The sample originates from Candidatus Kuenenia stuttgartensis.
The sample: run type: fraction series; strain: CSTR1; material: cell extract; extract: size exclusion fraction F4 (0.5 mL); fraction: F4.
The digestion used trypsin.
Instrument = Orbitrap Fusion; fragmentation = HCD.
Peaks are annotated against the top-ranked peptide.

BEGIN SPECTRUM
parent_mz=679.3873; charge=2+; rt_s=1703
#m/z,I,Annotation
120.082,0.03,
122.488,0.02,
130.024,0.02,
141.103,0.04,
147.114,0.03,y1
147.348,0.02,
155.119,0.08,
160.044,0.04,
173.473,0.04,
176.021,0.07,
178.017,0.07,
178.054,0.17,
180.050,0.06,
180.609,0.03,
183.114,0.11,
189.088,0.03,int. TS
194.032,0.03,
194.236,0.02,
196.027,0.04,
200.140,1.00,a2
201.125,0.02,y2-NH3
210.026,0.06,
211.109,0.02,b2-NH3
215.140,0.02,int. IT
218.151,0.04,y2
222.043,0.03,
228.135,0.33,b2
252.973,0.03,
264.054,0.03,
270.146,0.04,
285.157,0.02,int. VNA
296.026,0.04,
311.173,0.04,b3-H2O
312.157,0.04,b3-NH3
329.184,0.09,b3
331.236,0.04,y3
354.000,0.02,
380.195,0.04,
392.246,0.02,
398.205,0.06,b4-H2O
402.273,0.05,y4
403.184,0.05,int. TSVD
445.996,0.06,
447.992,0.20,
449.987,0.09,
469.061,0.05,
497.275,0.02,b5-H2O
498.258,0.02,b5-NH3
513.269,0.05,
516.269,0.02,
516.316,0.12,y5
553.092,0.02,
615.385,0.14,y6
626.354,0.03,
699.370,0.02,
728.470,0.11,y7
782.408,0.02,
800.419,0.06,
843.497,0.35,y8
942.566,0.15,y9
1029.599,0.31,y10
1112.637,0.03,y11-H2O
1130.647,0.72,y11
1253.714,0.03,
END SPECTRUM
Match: NITSVDIVNALAK, 0.99
Mods: none
Precursor mass error: -0.9 ppm
Explained intensity: 67%
Cleavages seen: 11 of 12
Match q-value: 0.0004
Measured neutral mass: 1356.760 Da
Order not fixed by the main ion series: N1-I2